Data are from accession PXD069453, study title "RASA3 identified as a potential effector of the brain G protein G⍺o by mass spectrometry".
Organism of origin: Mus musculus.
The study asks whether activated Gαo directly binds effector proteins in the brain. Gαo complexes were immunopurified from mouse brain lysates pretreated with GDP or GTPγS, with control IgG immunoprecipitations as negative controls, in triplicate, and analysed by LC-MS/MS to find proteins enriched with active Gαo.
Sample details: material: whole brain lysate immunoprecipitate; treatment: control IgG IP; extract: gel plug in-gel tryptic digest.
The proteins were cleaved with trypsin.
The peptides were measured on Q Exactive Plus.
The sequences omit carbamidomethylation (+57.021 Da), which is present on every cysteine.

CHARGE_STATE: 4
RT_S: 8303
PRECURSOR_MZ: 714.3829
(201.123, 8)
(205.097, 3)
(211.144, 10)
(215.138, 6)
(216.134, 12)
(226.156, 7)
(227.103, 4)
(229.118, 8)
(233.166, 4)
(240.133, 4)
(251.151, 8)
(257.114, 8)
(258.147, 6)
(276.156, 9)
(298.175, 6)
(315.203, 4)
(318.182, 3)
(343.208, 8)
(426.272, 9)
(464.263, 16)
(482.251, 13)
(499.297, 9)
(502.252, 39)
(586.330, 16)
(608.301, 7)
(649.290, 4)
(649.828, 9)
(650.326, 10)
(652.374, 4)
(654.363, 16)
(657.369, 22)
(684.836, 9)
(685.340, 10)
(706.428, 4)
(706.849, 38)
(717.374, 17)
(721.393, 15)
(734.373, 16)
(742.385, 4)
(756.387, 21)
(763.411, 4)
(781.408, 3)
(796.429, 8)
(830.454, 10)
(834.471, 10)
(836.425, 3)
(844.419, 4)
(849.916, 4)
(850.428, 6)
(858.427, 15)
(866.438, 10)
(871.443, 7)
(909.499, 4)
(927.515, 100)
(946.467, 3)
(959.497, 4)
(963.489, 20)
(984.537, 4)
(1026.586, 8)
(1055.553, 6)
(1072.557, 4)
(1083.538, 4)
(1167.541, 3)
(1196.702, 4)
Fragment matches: 201.123 internal LS | 205.097 internal FG | 211.144 internal PL | 216.134 internal SK | 226.156 internal KP | 227.103 internal PE | 229.118 a2 | 251.151 internal LH | 257.114 b2 | 258.147 y2-H2O | 276.156 y2 | 298.175 internal PLS | 318.182 internal FGI | 426.272 internal PLSK | 464.263 y8(2+) | 502.252 y4 | 649.828 b11(2+) | 650.326 b11(2+) M+1 | 706.849 b12(2+) | 717.374 y6 | 734.373 b6 | 742.385 b20(3+) | 756.387 b13(2+) | 830.454 y7 | 849.916 b15-NH3(2+) | 858.427 b15(2+) | 871.443 b7 | 909.499 y8-H2O | 927.515 y8 | 984.537 b8 | 1026.586 y9 | 1055.553 b9 | 1196.702 y11
Rank 1: (+26)-TELHLNHLAENNVFGIVPLSKPEEK (likely, 75%)
Neutral mass: 2853.502 Da